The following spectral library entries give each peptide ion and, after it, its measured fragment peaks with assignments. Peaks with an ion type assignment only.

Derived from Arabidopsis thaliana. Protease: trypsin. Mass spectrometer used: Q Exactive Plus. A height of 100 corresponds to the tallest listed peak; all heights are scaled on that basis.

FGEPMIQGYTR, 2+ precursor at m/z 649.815
101.072:15.52 Q immonium
102.055:33.65 E immonium
120.081:82.73 F immonium
136.076:39.93 Y immonium
175.118:40.24 y1
177.103:12.81 a2
205.097:54.37 b2
334.140:11.93 b3
483.248:47.45 y8++
496.251:27.76 y4
624.313:36.50 y5
737.393:35.87 y6
868.431:24.48 y7
965.487:100.00 y8
P(correct): 99%

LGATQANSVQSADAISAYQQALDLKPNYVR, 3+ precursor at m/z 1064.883
230.114:14.85 internal TQ
242.150:12.30 b3
301.150:11.92 internal ATQ
325.186:10.60 b4-H2O
343.198:8.36 b4
429.207:8.95 internal NSVQ
453.245:10.81 b5-H2O
471.255:10.30 b5
524.281:8.63 b6-H2O
542.294:11.72 b6
639.313:9.42 b7-NH3
648.347:100.00 y5
656.333:8.32 b7
776.444:25.97 y6
824.426:11.83 b9-H2O
883.468:12.66 y15++
889.525:35.10 y7
1004.559:20.81 y8
1068.549:12.99 y19++
1112.072:26.96 y20++
1117.644:17.22 y9
1167.585:17.70 y21-NH3++
1176.113:26.69 y21++
1188.676:22.68 y10
1225.637:11.97 y22++
1269.161:19.29 y23++
1316.735:20.46 y11
1326.174:24.67 y24++
1361.692:19.47 y25++
1444.797:15.30 y12
1607.841:14.95 y13
1678.884:11.05 y14
1765.919:31.15 y15
P(correct): 99%

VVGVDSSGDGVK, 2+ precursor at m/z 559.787
84.081:25.71 K-NH3 immonium
129.102:51.86 y1-H2O
130.086:11.60 y1-NH3
147.113:24.19 y1
157.097:5.95 internal VG
171.149:100.00 a2
199.144:34.42 b2
256.166:19.84 b3
303.202:13.20 y3
562.279:6.02 y6
649.314:16.50 y7
746.330:5.69 y8-H2O
764.341:33.52 y8
863.405:5.72 y9
920.429:75.83 y10
1019.490:6.33 y11
P(correct): 99%